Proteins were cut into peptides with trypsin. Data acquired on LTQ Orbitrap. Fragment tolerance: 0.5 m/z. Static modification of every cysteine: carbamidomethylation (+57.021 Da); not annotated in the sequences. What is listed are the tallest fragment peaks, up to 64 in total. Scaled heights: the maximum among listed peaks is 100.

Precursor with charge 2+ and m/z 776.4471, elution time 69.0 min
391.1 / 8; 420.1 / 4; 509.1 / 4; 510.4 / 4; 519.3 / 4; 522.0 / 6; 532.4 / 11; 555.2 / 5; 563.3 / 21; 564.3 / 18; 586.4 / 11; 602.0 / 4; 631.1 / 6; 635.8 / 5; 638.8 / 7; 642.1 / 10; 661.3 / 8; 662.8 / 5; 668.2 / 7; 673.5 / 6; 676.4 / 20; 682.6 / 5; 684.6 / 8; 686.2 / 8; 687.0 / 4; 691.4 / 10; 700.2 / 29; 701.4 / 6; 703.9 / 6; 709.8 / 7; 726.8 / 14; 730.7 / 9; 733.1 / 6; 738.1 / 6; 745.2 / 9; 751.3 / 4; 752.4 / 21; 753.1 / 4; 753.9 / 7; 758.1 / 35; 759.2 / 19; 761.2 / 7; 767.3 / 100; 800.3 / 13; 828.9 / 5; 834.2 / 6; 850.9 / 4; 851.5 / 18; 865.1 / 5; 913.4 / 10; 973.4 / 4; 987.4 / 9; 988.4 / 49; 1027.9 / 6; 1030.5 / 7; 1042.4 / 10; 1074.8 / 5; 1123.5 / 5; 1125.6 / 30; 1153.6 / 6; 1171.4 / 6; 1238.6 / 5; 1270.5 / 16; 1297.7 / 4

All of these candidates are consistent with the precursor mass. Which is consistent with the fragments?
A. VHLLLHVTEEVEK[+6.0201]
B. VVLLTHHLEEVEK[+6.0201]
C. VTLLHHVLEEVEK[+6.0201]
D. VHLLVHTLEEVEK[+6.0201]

Answer: C, VTLLHHVLEEVEK[+6.0201]. Matched b and y ions by option: 12 for A, 13 for B, 20 for C and 13 for D.

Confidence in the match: secure, 99%
Ions assigned: 510.4 (y4), 563.3 (y9++), 586.4 (b10++), 676.4 (y11++), 726.8 (y12++), 752.4 (y6), 767.3 (prec-H2O++), 800.3 (b7), 851.5 (y7), 913.4 (b8), 988.4 (y8), 1042.4 (b9), 1125.6 (y9), 1153.6 (b10-H2O), 1171.4 (b10), 1238.6 (y10), 1270.5 (b11)